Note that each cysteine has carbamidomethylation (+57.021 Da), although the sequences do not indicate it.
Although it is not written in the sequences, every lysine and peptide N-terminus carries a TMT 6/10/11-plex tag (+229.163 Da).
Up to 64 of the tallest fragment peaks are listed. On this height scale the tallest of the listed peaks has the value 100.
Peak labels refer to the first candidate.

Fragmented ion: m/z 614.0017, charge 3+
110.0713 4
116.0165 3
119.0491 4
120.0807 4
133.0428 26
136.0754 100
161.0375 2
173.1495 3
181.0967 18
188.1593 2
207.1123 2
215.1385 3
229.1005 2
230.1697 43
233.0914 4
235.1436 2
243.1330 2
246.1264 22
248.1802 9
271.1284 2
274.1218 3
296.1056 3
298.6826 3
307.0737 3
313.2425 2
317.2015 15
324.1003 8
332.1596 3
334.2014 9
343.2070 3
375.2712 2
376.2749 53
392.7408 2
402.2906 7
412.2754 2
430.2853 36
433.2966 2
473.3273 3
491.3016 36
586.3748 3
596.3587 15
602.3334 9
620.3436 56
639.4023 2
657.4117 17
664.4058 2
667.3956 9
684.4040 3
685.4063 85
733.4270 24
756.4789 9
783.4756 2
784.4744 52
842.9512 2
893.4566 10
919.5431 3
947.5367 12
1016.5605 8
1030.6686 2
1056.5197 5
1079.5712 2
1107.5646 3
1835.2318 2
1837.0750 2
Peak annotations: {"y1 +K": 376.27, "y2 +D": 491.30, "y3 +E": 620.34, "y4 +I": 733.43, "y5 +C": 893.46, "y6 +Y": 1056.52, "b1 +S": 317.20, "b2 +L": 430.29, "b5 +PSA": 685.41, "b6 +V": 784.47, "b7 +Y": 947.54, "b8 +C": 1107.56, "y3-18": 602.33, "b2-18": 412.28, "b4-18": 596.36, "b5-18": 667.40, "a2": 402.29, "a5": 657.41, "a6": 756.48, "a7": 919.54, "a8": 1079.57, "int IE-28": 215.14, "int IE": 243.13, "int CI-28": 246.13, "int CI": 274.12, "int YC-28": 296.11, "int YC": 324.10, "imm. C(cam)": 133.04, "imm. Y": 136.08, "tag ion": 230.17}
Sequence: SLPSAVYCIEDK, probability 99%
Modifications: only the fixed ones
Elemental formula: C76[13C]8H136N16[15N]2O25S
Precursor error: -1.1 ppm
Intensity explained: 84%
Bond coverage: 9 of 11
Precursor neutral mass: 1838.983 Da
Order taken from the database: P3-A5

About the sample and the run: Sample from Mus musculus. Sample details: material: primary lung fibroblasts; tmt channels: control, hypoosmotic, hyperosmotic, low temperature, high temperature (duplicates) mixed in one run. Peptides were produced with trypsin as the protease. Note that the data were acquired on Q Exactive with HCD fragmentation.